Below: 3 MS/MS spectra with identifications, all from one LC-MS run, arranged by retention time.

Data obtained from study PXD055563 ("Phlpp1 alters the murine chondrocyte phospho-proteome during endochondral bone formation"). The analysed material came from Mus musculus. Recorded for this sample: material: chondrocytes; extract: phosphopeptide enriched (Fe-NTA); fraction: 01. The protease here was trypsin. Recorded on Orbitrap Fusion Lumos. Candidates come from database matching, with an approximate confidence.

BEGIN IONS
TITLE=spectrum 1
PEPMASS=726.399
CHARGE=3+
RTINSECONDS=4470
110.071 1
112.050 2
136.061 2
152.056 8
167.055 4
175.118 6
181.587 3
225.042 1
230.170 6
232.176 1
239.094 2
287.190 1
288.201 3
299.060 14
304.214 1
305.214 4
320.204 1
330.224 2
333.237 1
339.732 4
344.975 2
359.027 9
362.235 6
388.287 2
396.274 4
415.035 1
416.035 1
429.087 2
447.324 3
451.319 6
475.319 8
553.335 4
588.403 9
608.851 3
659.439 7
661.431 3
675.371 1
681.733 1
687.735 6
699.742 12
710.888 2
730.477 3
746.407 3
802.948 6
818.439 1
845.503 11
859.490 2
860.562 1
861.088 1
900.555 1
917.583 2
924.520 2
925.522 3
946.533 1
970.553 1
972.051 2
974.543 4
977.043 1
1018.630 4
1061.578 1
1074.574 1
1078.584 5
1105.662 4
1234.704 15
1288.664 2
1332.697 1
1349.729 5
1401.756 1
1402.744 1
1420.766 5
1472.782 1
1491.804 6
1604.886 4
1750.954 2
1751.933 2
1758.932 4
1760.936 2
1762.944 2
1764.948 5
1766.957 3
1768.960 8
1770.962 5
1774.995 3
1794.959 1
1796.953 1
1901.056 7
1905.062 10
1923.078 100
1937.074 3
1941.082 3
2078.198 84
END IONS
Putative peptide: (+304.21)-GILAADESTGS(+79.97)IAK(+304.21)R (probable)
Formula: C78[13C]14H160N21[15N]4O32P; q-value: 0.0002; Neutral mass: 2176.175 Da; Order not shown by the fragments: T9-S11
Labelled peaks: 175.118 y1, 304.214 y2++, 305.214 intact tag, 339.732 y3++, 362.235 b1, 396.274 y4++, 447.324 a2, 475.319 b2, 553.335 y8-H3PO4++, 588.403 b3, 659.439 b4, 661.431 y3-NH3, 675.371 y10-H3PO4++, 710.888 y11-H3PO4++, 730.477 b5, 746.407 y12-H3PO4++, 802.948 y13-H3PO4++, 845.503 b6, 859.490 y14-H3PO4++, 860.562 y5-H3PO4, 917.583 y6-H3PO4, 974.543 b7, 1018.630 y7-H3PO4, 1061.578 b8, 1105.662 y8-H3PO4, 1234.704 y9-H3PO4, 1288.664 b11-H3PO4, 1349.729 y10-H3PO4, 1401.756 b12-H3PO4, 1420.766 y11-H3PO4, 1472.782 b13-H3PO4, 1491.804 y12-H3PO4, 1604.886 y13-H3PO4

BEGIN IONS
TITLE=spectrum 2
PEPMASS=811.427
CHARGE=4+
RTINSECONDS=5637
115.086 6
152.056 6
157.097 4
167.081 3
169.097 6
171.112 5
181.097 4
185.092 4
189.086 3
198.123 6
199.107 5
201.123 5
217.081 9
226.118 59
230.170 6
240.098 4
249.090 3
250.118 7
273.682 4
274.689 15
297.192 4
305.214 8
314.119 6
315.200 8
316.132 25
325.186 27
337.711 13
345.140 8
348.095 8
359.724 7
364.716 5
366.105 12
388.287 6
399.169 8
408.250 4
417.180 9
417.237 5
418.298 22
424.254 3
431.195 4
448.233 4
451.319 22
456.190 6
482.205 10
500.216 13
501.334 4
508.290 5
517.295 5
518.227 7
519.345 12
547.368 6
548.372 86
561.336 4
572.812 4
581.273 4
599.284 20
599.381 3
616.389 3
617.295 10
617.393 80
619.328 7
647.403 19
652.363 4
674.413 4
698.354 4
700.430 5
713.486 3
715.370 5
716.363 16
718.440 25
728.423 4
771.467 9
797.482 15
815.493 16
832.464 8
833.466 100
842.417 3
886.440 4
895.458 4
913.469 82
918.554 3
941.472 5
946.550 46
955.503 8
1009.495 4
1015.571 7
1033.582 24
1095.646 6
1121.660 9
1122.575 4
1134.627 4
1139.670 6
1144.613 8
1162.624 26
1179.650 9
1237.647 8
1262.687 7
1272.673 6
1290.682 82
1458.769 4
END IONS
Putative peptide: (+304.21)-LTQADISEQPAM(+15.99)TTVVPQVPTS(+79.97)PK(+304.21) (confident)
Formula: C126[13C]14H235N30[15N]4O48PS; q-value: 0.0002; Organism: Mus musculus; Neutral mass: 3241.679 Da; Order not shown by the fragments: P10-A11, M12-V16, P17-V19, P20-T21
Labelled peaks: 169.097 int(PA), 171.112 int(PT-CO), 181.097 int(PT-H2O), 189.086 int(SE-CO), 198.123 int(QP-CO), 199.107 int(PT), 201.123 int(IS), 217.081 int(SE), 226.118 int(QP), 249.090 int(M(+15.99)T), 274.689 y2++, 305.214 intact tag, 316.132 int(PAM(+15.99)), 325.186 int(VPQ), 345.140 int(SEQ), 348.095 int(PTS(+79.97)-H2O), 359.724 y4-H3PO4++, 366.105 int(PTS(+79.97)), 408.250 y5-H3PO4++, 417.180 int(PAM(+15.99)T), 418.298 b1, 424.254 int(VVPQ), 448.233 y5-H2O++, 451.319 y1, 501.334 b2-H2O, 518.227 int(PAM(+15.99)TT), 519.345 b2, 548.372 y2, 617.295 int(PAM(+15.99)TTV), 617.393 y3-H3PO4, 619.328 y8++, 647.403 b3, 700.430 b4-H2O, 715.370 y3, 718.440 b4, 815.493 y5-H3PO4, 833.466 b5, 895.458 y5-H2O, 913.469 y5, 918.554 a6, 946.550 b6, 1015.571 b7-H2O, 1033.582 b7, 1122.575 y7-H2O, 1134.627 a8, 1139.670 y8-H3PO4, 1144.613 b8-H2O, 1162.624 b8, 1237.647 y8, 1262.687 a9, 1272.673 b9-H2O, 1290.682 b9, 1458.769 b11

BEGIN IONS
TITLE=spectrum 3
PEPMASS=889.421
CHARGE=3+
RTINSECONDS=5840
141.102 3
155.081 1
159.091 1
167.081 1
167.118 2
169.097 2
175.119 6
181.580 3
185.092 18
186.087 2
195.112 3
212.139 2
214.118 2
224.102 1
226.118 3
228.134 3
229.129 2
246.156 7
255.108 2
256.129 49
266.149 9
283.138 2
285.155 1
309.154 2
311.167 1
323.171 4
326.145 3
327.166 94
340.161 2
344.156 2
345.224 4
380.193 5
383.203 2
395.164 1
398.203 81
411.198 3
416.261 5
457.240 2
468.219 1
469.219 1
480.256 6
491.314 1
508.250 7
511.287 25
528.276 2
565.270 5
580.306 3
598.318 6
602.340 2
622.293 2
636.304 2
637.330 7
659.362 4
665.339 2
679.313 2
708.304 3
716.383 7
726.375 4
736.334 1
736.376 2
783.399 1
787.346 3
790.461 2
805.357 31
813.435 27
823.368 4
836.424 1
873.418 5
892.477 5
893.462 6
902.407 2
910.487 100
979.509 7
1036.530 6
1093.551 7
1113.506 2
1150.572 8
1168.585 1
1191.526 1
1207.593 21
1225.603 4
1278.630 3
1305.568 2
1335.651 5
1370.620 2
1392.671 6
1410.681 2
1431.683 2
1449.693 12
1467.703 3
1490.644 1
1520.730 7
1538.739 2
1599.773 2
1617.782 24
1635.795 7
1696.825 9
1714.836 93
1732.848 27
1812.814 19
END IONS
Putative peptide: (+42.01)-AAAAALSGAGAPPAGGGAGGGGS(+79.97)PPGGWAVAR (confident)
Formula: C111H173N36O39P; Organism: Mus musculus; Neutral mass: 2665.241 Da; Order not shown by the fragments: A1-A2, G8-A9, P12-G15, G16-A18, G21-S23
Labelled peaks: 141.102 int(AP-CO), 155.081 int(PG), 159.091 imm W, 167.081 b2-H2O, 167.118 int(PP-CO), 169.097 int(AP), 175.119 y1, 185.092 b2, 186.087 int(GAG), 195.112 int(PP), 214.118 int(AAA), 226.118 int(GAP), 228.134 a3, 229.129 y2-NH3, 246.156 y2, 256.129 b3, 266.149 int(APP), 283.138 int(PAGG), 285.155 int(AAAA), 309.154 b4-H2O, 323.171 int(GAPP), 327.166 b4, 340.161 int(PAGGG), 345.224 y3, 380.193 b5-H2O, 398.203 b5, 411.198 int(PAGGGA), 416.261 y4, 469.219 int(PGGWA), 511.287 b6, 580.306 b7-H2O, 598.318 b7, 602.340 y5, 637.330 b8-H2O, 659.362 y6, 716.383 y7, 726.375 b9, 783.399 b10, 813.435 y8, 836.424 b11-H2O, 893.462 y9-NH3, 910.487 y9, 979.509 y10-H3PO4, 1036.530 y11-H3PO4, 1093.551 y12-H3PO4, 1150.572 y13-H3PO4, 1191.526 y12, 1207.593 y14-H3PO4, 1278.630 y15-H3PO4, 1305.568 y14, 1335.651 y16-H3PO4, 1392.671 y17-H3PO4, 1449.693 y18-H3PO4, 1490.644 y17, 1520.730 y19-H3PO4, 1617.782 y20-H3PO4, 1714.836 y21-H3PO4, 1812.814 y21